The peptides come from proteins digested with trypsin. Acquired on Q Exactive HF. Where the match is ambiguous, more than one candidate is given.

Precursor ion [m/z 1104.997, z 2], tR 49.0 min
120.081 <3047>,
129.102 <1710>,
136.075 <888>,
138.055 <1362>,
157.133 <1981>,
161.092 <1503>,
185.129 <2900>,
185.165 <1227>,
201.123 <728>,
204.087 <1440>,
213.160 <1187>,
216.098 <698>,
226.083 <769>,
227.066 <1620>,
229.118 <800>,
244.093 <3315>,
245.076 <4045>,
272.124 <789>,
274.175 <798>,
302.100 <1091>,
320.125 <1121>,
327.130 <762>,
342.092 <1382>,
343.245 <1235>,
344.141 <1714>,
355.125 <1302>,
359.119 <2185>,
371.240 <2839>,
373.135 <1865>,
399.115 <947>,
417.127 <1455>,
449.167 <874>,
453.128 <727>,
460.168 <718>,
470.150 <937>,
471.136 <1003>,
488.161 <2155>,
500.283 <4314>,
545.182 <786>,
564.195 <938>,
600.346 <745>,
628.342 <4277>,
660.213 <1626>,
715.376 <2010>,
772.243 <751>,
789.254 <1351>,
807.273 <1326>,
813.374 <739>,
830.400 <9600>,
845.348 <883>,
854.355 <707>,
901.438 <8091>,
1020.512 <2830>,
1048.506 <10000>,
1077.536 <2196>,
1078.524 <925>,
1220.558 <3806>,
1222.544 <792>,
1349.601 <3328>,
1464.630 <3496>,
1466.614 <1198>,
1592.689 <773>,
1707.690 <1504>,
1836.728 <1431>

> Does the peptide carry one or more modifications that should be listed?
No modifications to list.

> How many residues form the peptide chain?
Residues: 20.

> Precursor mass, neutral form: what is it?
2207.979 Da, calculated as (m/z − 1.00728) × 2.

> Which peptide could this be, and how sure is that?
RTIEQSDAFGDEDQDEVLAA
ID confidence: firm, 99%

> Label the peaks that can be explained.
120.081: immonium F
157.133: internal LA-CO
161.092: y2
185.129: internal LA
185.165: internal VL-CO
201.123: internal EV-CO
213.160: internal VL
216.098: internal QS
227.066: internal DE-H2O
229.118: internal EV
244.093: internal DQ
245.076: internal DE
274.175: y3
302.100: internal GDE
320.125: internal FGD
343.245: a3
355.125: internal EDQ-H2O
359.119: internal DQD
371.240: b3
373.135: internal EDQ
417.127: internal GDED
449.167: internal FGDE
460.168: internal EQSD
488.161: internal DEDQ
500.283: b4
600.346: a5
628.342: b5
715.376: b6
813.374: b7-NH3
830.400: b7
845.348: b15-H2O^2+
854.355: b15^2+
901.438: b8
1020.512: a9
1048.506: b9
1220.558: b11
1349.601: b12
1464.630: b13
1592.689: b14
1707.690: b15
1836.728: b16

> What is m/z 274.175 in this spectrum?
The ion y3 gives the peak at m/z 274.175; it corresponds to the last 3 residues (LAA), charge 1+.

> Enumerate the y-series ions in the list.
y2 and y3.

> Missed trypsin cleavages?
1 altogether: after R1.